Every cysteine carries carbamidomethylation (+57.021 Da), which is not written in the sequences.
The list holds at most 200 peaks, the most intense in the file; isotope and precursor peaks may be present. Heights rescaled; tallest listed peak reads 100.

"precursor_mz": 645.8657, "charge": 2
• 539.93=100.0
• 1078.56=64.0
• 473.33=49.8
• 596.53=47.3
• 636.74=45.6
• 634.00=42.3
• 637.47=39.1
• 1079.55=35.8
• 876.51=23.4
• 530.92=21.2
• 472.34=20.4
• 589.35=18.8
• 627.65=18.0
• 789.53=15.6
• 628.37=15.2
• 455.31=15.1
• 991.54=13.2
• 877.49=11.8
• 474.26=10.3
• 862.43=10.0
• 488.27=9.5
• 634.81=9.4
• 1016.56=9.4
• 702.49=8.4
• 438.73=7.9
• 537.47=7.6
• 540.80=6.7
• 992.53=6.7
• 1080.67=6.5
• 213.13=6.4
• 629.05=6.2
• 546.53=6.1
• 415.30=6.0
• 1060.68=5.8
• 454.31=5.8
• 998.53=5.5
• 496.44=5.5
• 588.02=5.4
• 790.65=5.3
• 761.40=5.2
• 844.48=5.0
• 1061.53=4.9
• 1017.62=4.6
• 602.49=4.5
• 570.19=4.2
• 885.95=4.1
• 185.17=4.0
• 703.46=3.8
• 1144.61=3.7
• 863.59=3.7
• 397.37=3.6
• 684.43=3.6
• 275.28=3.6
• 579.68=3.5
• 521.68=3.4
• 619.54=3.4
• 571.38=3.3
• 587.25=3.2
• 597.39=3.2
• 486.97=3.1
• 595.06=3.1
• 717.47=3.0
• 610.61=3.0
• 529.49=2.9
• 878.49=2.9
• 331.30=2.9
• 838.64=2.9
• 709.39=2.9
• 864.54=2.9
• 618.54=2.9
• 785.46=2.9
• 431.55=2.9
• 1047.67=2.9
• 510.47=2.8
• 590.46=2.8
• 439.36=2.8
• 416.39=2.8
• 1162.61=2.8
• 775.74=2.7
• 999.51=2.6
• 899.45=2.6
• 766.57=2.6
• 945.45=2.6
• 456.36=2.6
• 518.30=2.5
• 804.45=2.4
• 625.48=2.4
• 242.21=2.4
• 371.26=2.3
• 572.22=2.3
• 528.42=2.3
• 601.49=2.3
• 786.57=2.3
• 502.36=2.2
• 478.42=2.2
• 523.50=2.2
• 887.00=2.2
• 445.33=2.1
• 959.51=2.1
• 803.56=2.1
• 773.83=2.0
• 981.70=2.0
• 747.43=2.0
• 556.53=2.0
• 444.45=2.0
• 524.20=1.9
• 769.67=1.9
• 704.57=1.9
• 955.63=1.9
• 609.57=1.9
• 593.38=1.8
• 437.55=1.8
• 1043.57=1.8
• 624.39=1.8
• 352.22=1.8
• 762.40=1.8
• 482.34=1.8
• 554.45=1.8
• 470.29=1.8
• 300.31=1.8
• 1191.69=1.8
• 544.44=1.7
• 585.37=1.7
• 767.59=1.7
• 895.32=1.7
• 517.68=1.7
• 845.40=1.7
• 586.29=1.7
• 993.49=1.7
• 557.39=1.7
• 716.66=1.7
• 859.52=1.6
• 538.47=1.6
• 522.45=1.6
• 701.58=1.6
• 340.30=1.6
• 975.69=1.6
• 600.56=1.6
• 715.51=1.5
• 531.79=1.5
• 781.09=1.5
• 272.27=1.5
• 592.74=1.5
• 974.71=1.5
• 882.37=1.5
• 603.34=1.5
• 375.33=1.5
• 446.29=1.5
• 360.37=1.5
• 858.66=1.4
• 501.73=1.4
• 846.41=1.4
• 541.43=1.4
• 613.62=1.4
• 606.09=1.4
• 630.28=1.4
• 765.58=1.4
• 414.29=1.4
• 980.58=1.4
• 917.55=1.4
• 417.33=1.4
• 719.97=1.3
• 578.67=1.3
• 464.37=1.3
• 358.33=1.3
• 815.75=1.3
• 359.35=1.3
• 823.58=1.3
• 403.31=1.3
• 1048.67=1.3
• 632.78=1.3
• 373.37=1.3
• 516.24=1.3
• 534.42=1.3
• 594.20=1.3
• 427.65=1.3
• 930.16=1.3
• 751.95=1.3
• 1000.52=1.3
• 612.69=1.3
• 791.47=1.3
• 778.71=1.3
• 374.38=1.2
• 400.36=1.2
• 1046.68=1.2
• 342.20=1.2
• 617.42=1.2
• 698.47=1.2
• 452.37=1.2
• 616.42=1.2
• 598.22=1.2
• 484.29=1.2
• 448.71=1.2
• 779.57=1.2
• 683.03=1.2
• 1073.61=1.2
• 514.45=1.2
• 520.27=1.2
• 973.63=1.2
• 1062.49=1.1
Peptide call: VLSDSSLTNVKK (firm)
Elemental formula: C55H99N15O20
Error: -1.7 ppm
Explained intensity: 45%
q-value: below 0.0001
Measured neutral mass: 1289.717 Da
Stretches of unproven order: N9-V10
Peak labels: 275.28 y2, 488.27 y4, 589.35 y5, 702.49 y6, 789.53 y7, 876.51 y8, 991.54 y9, 1078.56 y10, 539.93 y10^2+, 596.53 y11^2+, 213.13 b2, 415.30 b4, 502.36 b5, 803.56 b8, 1016.56 b10, 1144.61 b11, 530.92 y10-H2O^2+, 785.46 b8-H2O, 899.45 b9-H2O, 998.53 b10-H2O, 185.17 a2, 636.74 p-H2O^2+, 590.46 y5 isotope, 703.46 y6 isotope, 790.65 y7 isotope, 877.49 y8 isotope, 992.53 y9 isotope, 1017.62 b10 isotope, 1079.55 y10 isotope

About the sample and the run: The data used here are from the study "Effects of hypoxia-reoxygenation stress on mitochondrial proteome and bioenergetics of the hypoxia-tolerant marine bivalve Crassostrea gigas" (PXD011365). Species of origin: Magallana gigas. Sample details: material: gill mitochondria; extract: phosphoprotein-enriched mitochondrial proteins. Proteolysis: trypsin. Fragment m/z values are accurate only to about 0.5.